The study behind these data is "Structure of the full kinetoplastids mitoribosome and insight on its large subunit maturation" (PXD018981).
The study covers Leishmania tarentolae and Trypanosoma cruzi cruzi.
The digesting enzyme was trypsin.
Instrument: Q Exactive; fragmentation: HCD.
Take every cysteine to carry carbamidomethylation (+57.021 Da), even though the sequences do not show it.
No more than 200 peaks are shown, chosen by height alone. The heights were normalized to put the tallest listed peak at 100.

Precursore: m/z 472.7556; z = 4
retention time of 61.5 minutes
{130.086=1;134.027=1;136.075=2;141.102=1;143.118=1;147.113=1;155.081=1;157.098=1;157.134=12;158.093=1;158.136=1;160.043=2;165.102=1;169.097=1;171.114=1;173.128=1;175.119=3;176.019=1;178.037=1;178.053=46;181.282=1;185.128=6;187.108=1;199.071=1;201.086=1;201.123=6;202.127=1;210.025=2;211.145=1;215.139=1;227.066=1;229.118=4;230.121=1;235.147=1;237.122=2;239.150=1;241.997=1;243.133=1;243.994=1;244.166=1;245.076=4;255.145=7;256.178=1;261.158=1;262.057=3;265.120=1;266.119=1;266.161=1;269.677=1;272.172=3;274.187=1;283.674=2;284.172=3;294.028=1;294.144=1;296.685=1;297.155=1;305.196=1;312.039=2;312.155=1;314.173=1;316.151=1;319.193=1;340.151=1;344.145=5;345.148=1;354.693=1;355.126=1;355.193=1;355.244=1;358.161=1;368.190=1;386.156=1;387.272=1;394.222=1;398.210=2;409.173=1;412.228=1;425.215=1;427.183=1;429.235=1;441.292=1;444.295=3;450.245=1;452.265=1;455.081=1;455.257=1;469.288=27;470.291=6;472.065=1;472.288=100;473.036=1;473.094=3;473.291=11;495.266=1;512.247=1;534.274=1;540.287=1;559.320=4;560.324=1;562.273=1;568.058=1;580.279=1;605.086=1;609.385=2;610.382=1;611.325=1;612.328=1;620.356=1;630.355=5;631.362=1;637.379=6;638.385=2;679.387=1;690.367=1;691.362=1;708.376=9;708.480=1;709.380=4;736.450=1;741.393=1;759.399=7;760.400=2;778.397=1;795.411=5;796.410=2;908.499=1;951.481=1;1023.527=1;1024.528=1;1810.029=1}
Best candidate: VRVNPAVEDLSPAQQHK (99%)
Calculated mass: 1886.9963 Da
Share of listed intensity explained: 26%
From protein: Uncharacterized protein (LtaPh_2206691, A0A640KGV0)
Stretches of unproven order: V1-R2
Assigned peaks: y1+ at 147.113, y2+ at 284.172, y3+ at 412.228, y4+ at 540.287, y5+ at 611.325, y6+ at 708.376, y6++ at 354.693, y7+ at 795.411, y7++ at 398.210, y8+ at 908.499, y9+ at 1023.527, b2+ at 256.178, b3+ at 355.244, b4+ at 469.288, b4++ at 235.147, b5++ at 283.674, b6+ at 637.379, b6++ at 319.193, b7+ at 736.450, y1-NH3+ at 130.086, y2-H2O+ at 266.161, y3-H2O+ at 394.222, y6-NH3+ at 691.362, b2-NH3+ at 239.150, b4-NH3+ at 452.265, b6-NH3+ at 620.356, a4+ at 441.292, a6+ at 609.385, internal PAQ at 297.155, internal DLS at 316.151, internal EDL-H2O at 340.151, internal VED at 344.145, internal EDL at 358.161, internal PAQQ at 425.215, internal PAQQH at 562.273, internal VED isotope at 345.148, y6++ isotope at 355.193, b4+ isotope at 470.291, y5+ isotope at 612.328, b6+ isotope at 638.385, y6+ isotope at 709.380, y7+ isotope at 796.410, y9+ isotope at 1024.528